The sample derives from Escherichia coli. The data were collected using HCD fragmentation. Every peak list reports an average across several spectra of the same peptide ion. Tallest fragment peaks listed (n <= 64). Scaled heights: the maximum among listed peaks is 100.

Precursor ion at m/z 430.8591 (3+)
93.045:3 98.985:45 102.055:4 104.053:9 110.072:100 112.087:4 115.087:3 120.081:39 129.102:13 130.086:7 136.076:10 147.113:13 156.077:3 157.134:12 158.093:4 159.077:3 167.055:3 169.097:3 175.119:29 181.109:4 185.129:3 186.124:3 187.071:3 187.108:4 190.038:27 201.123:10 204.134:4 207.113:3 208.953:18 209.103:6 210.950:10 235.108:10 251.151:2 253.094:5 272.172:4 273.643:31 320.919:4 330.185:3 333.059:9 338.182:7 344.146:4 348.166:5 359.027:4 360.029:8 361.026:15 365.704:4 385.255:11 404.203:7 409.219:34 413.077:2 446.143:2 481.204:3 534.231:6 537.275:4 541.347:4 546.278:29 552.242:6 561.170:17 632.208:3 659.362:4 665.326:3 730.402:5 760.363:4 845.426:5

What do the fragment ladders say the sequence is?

From precursor m/z 430.8591 and charge 3+, the neutral mass comes to 1289.555 Da.

y ions in order from the C-terminus, measured from water plus a proton (19.018):
y1 175.119: +156.101 = R
y2 338.182: +163.063 = Y
y3 409.219: +71.037 = A
y4 546.278: +137.059 = H
y5 659.362: +113.084 = L/I
y6 730.402: +71.040 = A
y7 845.426: +115.024 = D
The gap from the last y ion to the whole peptide (MH+) is 445.14, which corresponds to an open gap

b fragments, read from the N-terminus, starting with one proton (1.007):
b? 333.059: +332.052 = an open gap
b? 446.143: +113.084 = L/I
b? 561.170: +115.027 = D
b? 632.208: +71.038 = A

What the steps support is <332.052>LDALHAYR; they leave the rest open. Each L may be isoleucine.

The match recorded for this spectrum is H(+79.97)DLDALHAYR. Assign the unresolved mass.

H(+79.97)D accounts for the 332.052 gap (calc. 332.052).
Whole peptide: calculated 1289.555 Da, measured 1289.555.

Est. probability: 99%
Peak assignments:
  175.119 y1
  338.182 y2
  409.219 y3
  546.278 y4
  273.643 y4++
  659.362 y5
  330.185 y5++
  730.402 y6
  365.704 y6++
  845.426 y7
  537.275 y9++
  333.059 b2
  446.143 b3
  561.170 b4
  632.208 b5
  158.093 y1-NH3
  190.038 a1
  157.134 int. AL-CO
  159.077 int. DA-CO
  181.109 int. HA-CO
  185.129 int. AL
  187.071 int. DA
  207.113 int. AY-CO
  209.103 int. HA
  235.108 int. AY
  251.151 int. LH
  344.146 int. DLD
  110.072 Imm-H
  112.087 Imm-R-NH3
  136.076 Imm-Y